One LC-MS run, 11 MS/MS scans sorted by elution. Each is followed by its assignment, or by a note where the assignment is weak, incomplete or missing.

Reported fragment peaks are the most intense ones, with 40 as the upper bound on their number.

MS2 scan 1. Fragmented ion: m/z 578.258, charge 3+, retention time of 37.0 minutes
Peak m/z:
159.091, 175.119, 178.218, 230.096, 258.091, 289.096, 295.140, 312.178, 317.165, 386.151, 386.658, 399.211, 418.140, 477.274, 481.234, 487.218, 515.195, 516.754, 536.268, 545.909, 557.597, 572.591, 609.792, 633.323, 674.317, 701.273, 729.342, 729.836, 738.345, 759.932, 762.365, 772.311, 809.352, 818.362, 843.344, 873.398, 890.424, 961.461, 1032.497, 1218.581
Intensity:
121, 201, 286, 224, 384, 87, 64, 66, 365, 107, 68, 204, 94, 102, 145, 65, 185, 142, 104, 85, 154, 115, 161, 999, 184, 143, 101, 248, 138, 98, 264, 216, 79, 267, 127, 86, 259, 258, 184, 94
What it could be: {"PC[+57.0215]QEWAAQEPHSHR": "99%"}
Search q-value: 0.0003
From protein: Plasminogen (PLG, P12545)
Peptide ends: one end was not made by the enzyme
Ion assignments:
m/z 175.12: y1
m/z 312.18: y2
m/z 399.21: y3
m/z 536.27: y4
m/z 633.32: y5
m/z 317.17: y5++
m/z 762.37: y6
m/z 890.42: y7
m/z 961.46: y8
m/z 481.23: y8++
m/z 1032.50: y9
m/z 516.75: y9++
m/z 1218.58: y10
m/z 609.79: y10++
m/z 674.32: y11++
m/z 738.35: y12++
m/z 818.36: y13++
m/z 545.91: y13+++
m/z 258.09: b2
m/z 386.15: b3
m/z 515.20: b4
m/z 701.27: b5
m/z 772.31: b6
m/z 843.34: b7
m/z 873.40: y7-NH3
m/z 729.34: y12-H2O++
m/z 729.84: y12-NH3++
m/z 809.35: y13-H2O++
m/z 230.10: a2
m/z 572.59: precursor-NH3+++
m/z 289.10: int. C[+57.0215]Q
m/z 418.14: int. C[+57.0215]QE
m/z 159.09: immonium W

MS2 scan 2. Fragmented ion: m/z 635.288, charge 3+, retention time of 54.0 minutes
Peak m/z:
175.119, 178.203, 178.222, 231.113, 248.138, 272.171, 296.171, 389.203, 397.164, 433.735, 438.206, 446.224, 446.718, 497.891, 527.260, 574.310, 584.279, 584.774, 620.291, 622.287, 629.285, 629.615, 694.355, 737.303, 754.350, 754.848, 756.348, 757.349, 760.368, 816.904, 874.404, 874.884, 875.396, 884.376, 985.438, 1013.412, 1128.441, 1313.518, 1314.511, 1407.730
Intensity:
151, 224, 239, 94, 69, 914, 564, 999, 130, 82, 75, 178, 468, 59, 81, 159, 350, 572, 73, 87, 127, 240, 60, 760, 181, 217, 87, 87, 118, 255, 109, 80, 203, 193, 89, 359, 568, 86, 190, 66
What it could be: {"C[+39.9949]PRPQDFENGEYRPR": "70%", "something else": "30%"}
Ion assignments:
m/z 175.12: y1
m/z 272.17: y2
m/z 296.17: y4++
m/z 389.20: y6++
m/z 446.22: y7++
m/z 584.28: y9++
m/z 754.35: y12++
m/z 397.16: b3
m/z 737.30: b6
m/z 884.38: b7
m/z 1013.41: b8
m/z 1313.52: b11
m/z 574.31: y4-NH3
m/z 760.37: y6-NH3
m/z 629.29: precursor-H2O+++
m/z 629.62: precursor-NH3+++
m/z 754.85: y12++ iso1

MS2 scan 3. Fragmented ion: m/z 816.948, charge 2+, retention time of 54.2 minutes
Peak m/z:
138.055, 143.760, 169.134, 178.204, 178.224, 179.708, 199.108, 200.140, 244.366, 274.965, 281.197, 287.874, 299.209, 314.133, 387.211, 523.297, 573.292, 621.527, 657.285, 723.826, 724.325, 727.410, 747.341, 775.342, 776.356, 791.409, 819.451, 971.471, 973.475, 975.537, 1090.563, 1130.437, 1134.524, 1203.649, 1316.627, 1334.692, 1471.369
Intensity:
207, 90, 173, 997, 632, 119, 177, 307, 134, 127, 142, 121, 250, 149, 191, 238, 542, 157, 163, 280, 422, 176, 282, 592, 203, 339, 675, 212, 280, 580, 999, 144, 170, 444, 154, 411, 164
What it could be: {"AKVMLN[+0.9840]GVPAQPPGPR": "90%"}
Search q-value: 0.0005
Ion assignments:
m/z 523.30: y5
m/z 819.45: y8
m/z 975.54: y10
m/z 1090.56: y11
m/z 1203.65: y12
m/z 1334.69: y13
m/z 200.14: b2
m/z 299.21: b3
m/z 281.20: b3-H2O

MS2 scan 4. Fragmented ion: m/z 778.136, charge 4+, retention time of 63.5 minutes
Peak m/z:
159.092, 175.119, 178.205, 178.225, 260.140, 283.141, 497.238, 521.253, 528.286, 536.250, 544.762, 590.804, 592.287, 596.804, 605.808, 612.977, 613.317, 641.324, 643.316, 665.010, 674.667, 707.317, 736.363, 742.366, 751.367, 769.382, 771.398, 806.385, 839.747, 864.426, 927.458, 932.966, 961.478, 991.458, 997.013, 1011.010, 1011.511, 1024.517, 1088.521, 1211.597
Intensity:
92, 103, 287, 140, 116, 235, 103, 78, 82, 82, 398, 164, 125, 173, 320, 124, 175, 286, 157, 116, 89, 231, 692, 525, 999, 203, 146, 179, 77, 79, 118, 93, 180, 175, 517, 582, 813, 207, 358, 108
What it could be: {"TSAGMRQPQLISRDWHGVPGQVDAAM[+15.9949]AGR as its M+1 isotope": "90%"}
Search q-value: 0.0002
Ion assignments:
m/z 175.12: y1
m/z 521.25: y5
m/z 592.29: y6
m/z 707.32: y7
m/z 806.39: y8
m/z 991.46: y10
m/z 1088.52: y11
m/z 544.76: y11++
m/z 771.40: b14++
m/z 932.97: b16++
m/z 961.48: b17++
m/z 641.32: b17+++
m/z 1011.01: b18++
m/z 839.75: b23+++
m/z 528.29: y6-CH4SO
m/z 643.32: y7-CH4SO
m/z 1024.52: y11-CH4SO
m/z 536.25: y11-NH3++
m/z 283.14: int. PGQ
m/z 497.24: int. PGQVD
m/z 159.09: immonium W
m/z 1011.51: b18++ iso1

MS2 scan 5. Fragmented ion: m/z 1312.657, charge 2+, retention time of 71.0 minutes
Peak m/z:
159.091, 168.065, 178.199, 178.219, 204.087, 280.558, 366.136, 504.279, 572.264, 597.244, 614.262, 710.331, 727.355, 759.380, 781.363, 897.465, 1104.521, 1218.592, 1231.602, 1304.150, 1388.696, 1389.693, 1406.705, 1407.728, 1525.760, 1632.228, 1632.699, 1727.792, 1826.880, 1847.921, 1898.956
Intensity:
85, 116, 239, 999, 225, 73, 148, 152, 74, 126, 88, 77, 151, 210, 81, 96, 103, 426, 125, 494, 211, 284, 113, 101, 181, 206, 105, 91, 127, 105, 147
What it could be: {"QYQGHLAVTTHGLPC[+57.0215]LAW[+15.9949]ASAQAK": "40%", "something else": "60%"}
Ion assignments:
m/z 504.28: y5
m/z 1218.59: y11
m/z 1388.70: y13
m/z 1525.76: y14
m/z 614.26: b5
m/z 727.36: b6
m/z 897.47: b8
m/z 1406.71: b13
m/z 1847.92: b17
m/z 1104.52: b20++
m/z 759.38: y7-H2O
m/z 597.24: b5-NH3
m/z 710.33: b6-NH3
m/z 781.36: b7-NH3
m/z 1389.69: b13-NH3
m/z 1304.15: precursor-NH3++
m/z 159.09: immonium W

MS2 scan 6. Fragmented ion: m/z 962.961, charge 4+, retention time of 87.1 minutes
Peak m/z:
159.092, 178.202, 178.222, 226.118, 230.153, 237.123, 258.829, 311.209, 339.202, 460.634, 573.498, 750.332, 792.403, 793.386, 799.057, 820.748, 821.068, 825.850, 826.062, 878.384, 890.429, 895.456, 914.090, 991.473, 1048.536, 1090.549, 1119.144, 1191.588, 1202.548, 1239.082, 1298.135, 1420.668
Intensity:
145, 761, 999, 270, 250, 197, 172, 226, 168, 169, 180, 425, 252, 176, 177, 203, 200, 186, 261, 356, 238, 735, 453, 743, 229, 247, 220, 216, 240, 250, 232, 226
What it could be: {"APGIWLLHC[+57.0215]HVTDHIHAGM[+15.9949]ETTYTVLQNEDTKSG as its M+1 isotope": "45%", "APGIW[+15.9949]LLHC[+57.0215]HVTDHIHAGMETTYTVLQNEDTKSG as its M+1 isotope": "10%", "something else": "45%"}
The peaks do not settle the modification site.
Ion assignments (first sequence):
m/z 750.33: y7
m/z 878.38: y8
m/z 991.47: y9
m/z 1090.55: y10
m/z 1191.59: y11
m/z 226.12: b3
m/z 339.20: b4
m/z 1048.54: b9
m/z 311.21: a4
m/z 159.09: immonium W

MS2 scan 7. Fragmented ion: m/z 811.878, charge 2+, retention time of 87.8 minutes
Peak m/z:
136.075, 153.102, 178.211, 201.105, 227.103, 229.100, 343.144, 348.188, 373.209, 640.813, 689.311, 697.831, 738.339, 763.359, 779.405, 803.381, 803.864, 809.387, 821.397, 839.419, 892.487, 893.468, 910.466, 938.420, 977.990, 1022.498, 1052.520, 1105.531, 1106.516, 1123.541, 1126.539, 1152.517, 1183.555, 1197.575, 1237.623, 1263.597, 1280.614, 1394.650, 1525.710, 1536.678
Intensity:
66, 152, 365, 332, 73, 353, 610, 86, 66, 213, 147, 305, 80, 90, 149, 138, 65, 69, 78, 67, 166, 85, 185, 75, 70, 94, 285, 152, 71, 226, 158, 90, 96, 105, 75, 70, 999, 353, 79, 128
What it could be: {"PMNPMC[+57.0215]IYRSPEK": "99%"}
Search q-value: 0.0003
Peptide ends: one end was not made by the enzyme
Ion assignments:
m/z 373.21: y3
m/z 779.41: y6
m/z 892.49: y7
m/z 1052.52: y8
m/z 1183.56: y9
m/z 1280.61: y10
m/z 640.81: y10++
m/z 1394.65: y11
m/z 697.83: y11++
m/z 1525.71: y12
m/z 763.36: y12++
m/z 229.10: b2
m/z 343.14: b3
m/z 1263.60: y10-NH3
m/z 201.11: a2
m/z 227.10: int. PE
m/z 136.08: immonium Y

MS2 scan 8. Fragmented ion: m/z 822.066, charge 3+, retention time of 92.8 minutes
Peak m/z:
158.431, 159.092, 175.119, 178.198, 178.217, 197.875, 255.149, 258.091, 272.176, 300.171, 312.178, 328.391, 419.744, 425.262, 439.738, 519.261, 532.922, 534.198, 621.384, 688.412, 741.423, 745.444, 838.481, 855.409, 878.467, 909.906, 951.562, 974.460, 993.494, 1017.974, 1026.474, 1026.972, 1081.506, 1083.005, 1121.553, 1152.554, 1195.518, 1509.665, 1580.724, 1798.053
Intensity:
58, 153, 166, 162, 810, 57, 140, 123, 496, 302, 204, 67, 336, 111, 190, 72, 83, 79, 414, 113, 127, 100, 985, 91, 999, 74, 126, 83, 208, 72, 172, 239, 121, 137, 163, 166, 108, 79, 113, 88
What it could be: {"WLLSQQQAD[-18.0106]GSFQDPC[+57.0215]PVIHR": "45%", "WLLSQQQADGS[-18.0106]FQDPC[+57.0215]PVIHR": "35%", "WLLS[-18.0106]QQQADGSFQDPC[+57.0215]PVIHR": "5%", "something else": "15%"}
The peaks do not settle the modification site.
Ion assignments (first sequence):
m/z 175.12: y1
m/z 312.18: y2
m/z 425.26: y3
m/z 621.38: y5
m/z 878.47: y7
m/z 439.74: y7++
m/z 993.49: y8
m/z 1121.55: y9
m/z 1580.72: y14
m/z 1026.47: y18++
m/z 1083.01: y19++
m/z 300.17: b2
m/z 272.18: a2
m/z 258.09: int. PC[+57.0215]
m/z 159.09: immonium W
m/z 1026.97: y18++ iso1

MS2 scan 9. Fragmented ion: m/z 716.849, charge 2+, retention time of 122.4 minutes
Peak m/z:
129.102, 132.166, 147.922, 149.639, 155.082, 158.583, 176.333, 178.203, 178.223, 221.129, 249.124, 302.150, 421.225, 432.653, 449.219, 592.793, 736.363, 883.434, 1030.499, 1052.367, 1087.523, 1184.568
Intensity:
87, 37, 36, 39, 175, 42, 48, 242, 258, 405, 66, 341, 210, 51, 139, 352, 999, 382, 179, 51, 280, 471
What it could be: {"TFPGFFPSTFRE": "90%"}
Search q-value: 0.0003
Peptide ends: one end was not made by the enzyme
Ion assignments:
m/z 736.36: y6
m/z 883.43: y7
m/z 1030.50: y8
m/z 1087.52: y9
m/z 1184.57: y10
m/z 592.79: y10++
m/z 249.12: b2
m/z 221.13: a2
m/z 155.08: int. PG
m/z 302.15: int. FPG
m/z 449.22: int. FPGF

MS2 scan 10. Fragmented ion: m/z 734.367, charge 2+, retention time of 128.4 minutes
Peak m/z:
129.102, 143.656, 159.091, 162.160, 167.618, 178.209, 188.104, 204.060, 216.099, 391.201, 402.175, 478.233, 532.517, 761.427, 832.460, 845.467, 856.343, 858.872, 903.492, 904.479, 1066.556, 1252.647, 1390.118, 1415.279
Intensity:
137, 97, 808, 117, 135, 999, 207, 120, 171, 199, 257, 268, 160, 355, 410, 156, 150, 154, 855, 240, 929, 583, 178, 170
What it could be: {"NTWYAAGILSFD[-18.0106]K": "85%", "something else": "15%"}
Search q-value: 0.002
Ion assignments:
m/z 391.20: y3
m/z 478.23: y4
m/z 761.43: y7
m/z 832.46: y8
m/z 903.49: y9
m/z 1066.56: y10
m/z 1252.65: y11
m/z 216.10: b2
m/z 402.18: b3
m/z 129.10: y1-H2O
m/z 188.10: a2
m/z 159.09: immonium W

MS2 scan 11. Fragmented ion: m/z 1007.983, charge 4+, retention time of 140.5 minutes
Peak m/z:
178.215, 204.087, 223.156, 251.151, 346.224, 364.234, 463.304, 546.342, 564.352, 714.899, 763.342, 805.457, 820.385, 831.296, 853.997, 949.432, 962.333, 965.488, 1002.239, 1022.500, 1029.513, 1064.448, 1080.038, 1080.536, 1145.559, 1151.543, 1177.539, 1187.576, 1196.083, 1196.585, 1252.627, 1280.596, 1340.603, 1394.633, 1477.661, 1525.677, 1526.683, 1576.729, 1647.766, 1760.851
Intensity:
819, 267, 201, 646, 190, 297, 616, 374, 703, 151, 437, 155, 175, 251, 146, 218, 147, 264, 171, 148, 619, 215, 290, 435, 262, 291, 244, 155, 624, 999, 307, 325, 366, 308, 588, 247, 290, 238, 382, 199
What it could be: {"HLIVTPSGC[+57.0215]GEQ[+0.9840]NMITMTPTVIAVHYLDETEQWEK": "75%", "HLIVTPSGC[+57.0215]GEQN[+0.9840]MITMTPTVIAVHYLDETEQWEK": "15%"}
Ion assignments (first sequence):
m/z 820.39: y6
m/z 949.43: y7
m/z 1064.45: y8
m/z 1177.54: y9
m/z 1340.60: y10
m/z 1477.66: y11
m/z 1576.73: y12
m/z 1647.77: y13
m/z 1760.85: y14
m/z 1029.51: y17++
m/z 1080.04: y18++
m/z 1145.56: y19++
m/z 1196.08: y20++
m/z 1252.63: y21++
m/z 251.15: b2
m/z 364.23: b3
m/z 463.30: b4
m/z 564.35: b5
m/z 805.46: b8
m/z 965.49: b9
m/z 1151.54: b11
m/z 1280.60: b12
m/z 1394.63: b13
m/z 1525.68: b14
m/z 763.34: b14++
m/z 1187.58: y20-NH3++
m/z 346.22: b3-H2O
m/z 546.34: b5-H2O
m/z 223.16: a2
m/z 1080.54: y18++ iso1
m/z 1196.59: y20++ iso1
m/z 1526.68: b14 iso1

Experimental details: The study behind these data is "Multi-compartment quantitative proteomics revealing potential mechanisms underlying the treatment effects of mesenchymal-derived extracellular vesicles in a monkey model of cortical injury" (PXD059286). Source species: Macaca mulatta. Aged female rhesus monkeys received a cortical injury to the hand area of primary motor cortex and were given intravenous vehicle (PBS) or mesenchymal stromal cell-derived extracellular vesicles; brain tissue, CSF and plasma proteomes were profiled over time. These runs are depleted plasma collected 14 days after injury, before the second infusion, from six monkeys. Conditions of this sample: material: depleted plasma; health: cortical injury of primary motor cortex; time: 14 days after injury (before second infusion). Digested with trypsin. The peptide ions were fragmented by HCD; the mass spectrometer was Orbitrap Fusion Lumos.